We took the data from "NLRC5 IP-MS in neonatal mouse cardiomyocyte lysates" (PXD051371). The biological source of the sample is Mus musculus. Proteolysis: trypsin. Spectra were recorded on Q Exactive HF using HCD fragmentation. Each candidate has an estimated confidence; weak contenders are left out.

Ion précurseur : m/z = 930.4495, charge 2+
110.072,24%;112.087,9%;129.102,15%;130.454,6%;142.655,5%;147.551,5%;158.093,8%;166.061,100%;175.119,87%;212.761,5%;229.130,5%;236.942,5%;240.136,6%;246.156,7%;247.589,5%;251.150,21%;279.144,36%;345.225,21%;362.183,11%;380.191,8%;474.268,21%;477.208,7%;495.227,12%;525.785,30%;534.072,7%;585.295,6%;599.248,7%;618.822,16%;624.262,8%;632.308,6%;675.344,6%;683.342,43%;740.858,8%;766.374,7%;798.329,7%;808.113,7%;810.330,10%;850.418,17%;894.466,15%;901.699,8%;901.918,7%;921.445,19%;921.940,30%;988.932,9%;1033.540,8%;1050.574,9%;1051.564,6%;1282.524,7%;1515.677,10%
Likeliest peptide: [Formyl]-HITDEADRKYEEVAR
Reliability: more likely than not
Observed mass: 1858.884 Da
Peak assignments: 175.12 [y1] | 246.16 [y2] | 345.23 [y3] | 474.27 [y4] | 766.37 [y6] | 894.47 [y7] | 1050.57 [y8] | 525.79 [y8++] | 618.82 [y10++] | 683.34 [y11++] | 740.86 [y12++] | 166.06 [b1] | 279.14 [b2] | 380.19 [b3] | 495.23 [b4] | 624.26 [b5] | 810.33 [b7] | 1515.68 [b12] | 158.09 [y1-NH3] | 229.13 [y2-NH3] | 585.30 [y5-H2O] | 1033.54 [y8-NH3] | 362.18 [b3-H2O] | 477.21 [b4-H2O] | 251.15 [a2] | 921.45 [precursor-H2O++] | 921.94 [precursor-NH3++] | 110.07 [Imm-H] | 112.09 [Imm-R-NH3]